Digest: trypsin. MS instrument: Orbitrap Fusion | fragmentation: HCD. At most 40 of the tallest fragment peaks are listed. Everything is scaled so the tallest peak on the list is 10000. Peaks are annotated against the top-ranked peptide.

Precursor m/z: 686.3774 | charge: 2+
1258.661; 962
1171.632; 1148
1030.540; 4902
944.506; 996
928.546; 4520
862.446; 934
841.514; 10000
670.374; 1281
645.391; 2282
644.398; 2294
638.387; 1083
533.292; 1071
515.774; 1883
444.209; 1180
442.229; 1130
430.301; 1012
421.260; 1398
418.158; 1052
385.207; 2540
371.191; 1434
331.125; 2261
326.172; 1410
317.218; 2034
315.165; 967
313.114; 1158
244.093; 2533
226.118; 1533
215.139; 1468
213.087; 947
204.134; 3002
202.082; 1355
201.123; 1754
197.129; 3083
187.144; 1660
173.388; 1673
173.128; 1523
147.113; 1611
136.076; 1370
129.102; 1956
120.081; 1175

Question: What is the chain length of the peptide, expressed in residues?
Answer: 14 residues long.

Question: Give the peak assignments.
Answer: {"y1-H2O+": 129.102, "y1+": 147.113, "a2+": 173.128, "internal PV": 197.129, "b2+": 201.123, "internal SN": 202.082, "y2+": 204.134, "internal NE": 244.093, "internal SNE-H2O": 313.114, "b3+": 315.165, "y3+": 317.218, "internal SNE": 331.125, "internal SNES": 418.158, "y9++": 421.260, "y4+": 430.301, "b4+": 444.209, "y7+": 645.391, "y9+": 841.514, "y10+": 928.546, "y12+": 1171.632, "y13+": 1258.661}

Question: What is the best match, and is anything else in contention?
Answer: ISNESPVGSALIGK
Match probability: 99%

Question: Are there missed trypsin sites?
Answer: None.